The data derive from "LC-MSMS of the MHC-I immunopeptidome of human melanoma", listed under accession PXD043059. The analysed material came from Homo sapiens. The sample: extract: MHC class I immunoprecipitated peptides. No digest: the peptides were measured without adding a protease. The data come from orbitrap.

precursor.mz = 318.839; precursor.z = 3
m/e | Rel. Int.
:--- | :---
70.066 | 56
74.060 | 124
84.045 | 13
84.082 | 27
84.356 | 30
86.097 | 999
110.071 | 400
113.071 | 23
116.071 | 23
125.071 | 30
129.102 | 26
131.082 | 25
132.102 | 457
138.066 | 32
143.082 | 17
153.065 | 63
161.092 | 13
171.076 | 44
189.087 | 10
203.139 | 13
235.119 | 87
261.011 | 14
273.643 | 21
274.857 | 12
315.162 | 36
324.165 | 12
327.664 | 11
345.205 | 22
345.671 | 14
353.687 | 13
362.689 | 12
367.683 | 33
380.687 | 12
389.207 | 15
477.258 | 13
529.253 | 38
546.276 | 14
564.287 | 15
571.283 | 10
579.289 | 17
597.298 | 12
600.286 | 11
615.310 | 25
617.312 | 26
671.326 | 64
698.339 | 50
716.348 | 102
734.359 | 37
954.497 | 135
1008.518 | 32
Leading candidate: HPKGGSTSAL, 99%
Formula: C40H67N13O14
Theoretical neutral mass: 953.4930 Da
Cleavages seen: 5 of 9
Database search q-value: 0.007
From protein: BLOC-3 complex member HPS4 (HPS4, Q9NQG7)
Protein positions: 284-293
Organism: Homo sapiens
Neutral mass: 953.495 Da
Annotated peaks:
imm. P 70.066
imm. T 74.060
imm. K-NH3 84.082
imm. L/I 86.097
imm. H 110.071
y1 132.102
internal ST-CO 161.092
internal ST-H2O 171.076
internal ST 189.087
y2 203.139
b2 235.119
b6-H2O++ 273.643
b7-H2O++ 324.165
b3-H2O 345.205
b8-H2O++ 367.683
b5 477.258
b6-H2O 546.276
b6 564.287
b8-H2O 734.359
parent 954.497